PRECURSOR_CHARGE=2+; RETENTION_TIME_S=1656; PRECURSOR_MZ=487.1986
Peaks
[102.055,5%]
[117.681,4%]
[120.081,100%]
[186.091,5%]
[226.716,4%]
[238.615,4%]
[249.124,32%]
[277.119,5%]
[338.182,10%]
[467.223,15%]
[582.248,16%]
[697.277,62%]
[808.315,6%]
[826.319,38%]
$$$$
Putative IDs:
1. FEDDEYR: high, 99%
Precursor error: +0.2 ppm; Explained intensity: 94%; Bonds covered: 5 of 6; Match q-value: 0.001; Source protein: Trimethylamine methyltransferase (CPZ25_013865, A0A4P9C9U6); Observed mass: 972.383 Da; Order not fixed by the main ion series: Y6-R7
Explained peaks: 120.08 (immonium F) | 697.28 (y5+) | 826.32 (y6+) | 249.12 (a2+) | 582.25 (y4+) | 467.22 (y3+) | 338.18 (y2+) | 808.32 (y6-H2O+) | 277.12 (b2+) | 102.06 (immonium E)

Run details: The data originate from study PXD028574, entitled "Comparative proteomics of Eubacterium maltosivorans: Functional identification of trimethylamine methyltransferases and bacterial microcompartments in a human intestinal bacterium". Material from Eubacterium maltosivorans was analysed. Recorded for this sample: material: cells; medium: basal medium with 2.5 g/L peptone and 2.5 g/L yeast extract; treatment: betaine; dose: 20 mM; time: late exponential phase. The sample was digested using trypsin. For these measurements the instrument was Orbitrap Exploris 480 and fragmentation was done by HCD.